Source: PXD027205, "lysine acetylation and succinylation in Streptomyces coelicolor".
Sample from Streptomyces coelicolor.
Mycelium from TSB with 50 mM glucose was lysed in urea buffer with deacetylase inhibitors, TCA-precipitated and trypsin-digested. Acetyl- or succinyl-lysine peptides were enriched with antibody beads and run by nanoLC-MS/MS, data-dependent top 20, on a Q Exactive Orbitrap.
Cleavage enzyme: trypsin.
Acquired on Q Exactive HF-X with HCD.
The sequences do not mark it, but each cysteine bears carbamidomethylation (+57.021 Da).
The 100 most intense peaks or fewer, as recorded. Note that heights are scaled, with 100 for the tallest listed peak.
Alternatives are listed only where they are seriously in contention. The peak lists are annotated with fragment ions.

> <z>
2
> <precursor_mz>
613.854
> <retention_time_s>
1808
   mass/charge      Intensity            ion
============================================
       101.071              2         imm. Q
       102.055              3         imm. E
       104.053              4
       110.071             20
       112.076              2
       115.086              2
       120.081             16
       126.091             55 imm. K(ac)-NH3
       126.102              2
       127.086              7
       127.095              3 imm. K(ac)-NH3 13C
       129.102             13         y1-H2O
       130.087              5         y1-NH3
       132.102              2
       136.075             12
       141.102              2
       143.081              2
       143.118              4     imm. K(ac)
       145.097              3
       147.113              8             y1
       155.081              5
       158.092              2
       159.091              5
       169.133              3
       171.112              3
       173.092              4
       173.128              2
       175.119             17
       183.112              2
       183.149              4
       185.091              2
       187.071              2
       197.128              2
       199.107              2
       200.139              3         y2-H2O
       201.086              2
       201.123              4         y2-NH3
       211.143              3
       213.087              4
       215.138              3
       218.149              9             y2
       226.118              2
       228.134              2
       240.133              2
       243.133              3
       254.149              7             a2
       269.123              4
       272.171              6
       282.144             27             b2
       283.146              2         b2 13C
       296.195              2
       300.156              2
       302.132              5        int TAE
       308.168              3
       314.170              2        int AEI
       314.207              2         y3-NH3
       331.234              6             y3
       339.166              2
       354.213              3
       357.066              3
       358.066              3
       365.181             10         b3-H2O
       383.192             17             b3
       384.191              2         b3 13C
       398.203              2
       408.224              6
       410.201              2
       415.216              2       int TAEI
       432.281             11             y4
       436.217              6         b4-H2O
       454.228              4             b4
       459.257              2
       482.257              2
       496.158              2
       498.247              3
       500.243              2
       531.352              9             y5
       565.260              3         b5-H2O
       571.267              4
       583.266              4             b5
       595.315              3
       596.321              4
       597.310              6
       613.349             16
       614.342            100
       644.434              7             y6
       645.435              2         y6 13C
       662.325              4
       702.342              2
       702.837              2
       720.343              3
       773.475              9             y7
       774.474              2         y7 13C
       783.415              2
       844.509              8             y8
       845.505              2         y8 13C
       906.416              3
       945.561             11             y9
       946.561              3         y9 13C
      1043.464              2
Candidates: {"[Gln->pyro-Glu]-QK[Acetyl]TAEIVTLAK": "very strong"}
Modified residues: cyclisation to pyroglutamate on the N-terminus and acetylation on K2
Elemental formula: C55H95N13O18
Calculated mass: 1225.6918 Da
Backbone bonds with an ion: 9 of 10
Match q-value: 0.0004
Taxon: Streptomyces coelicolor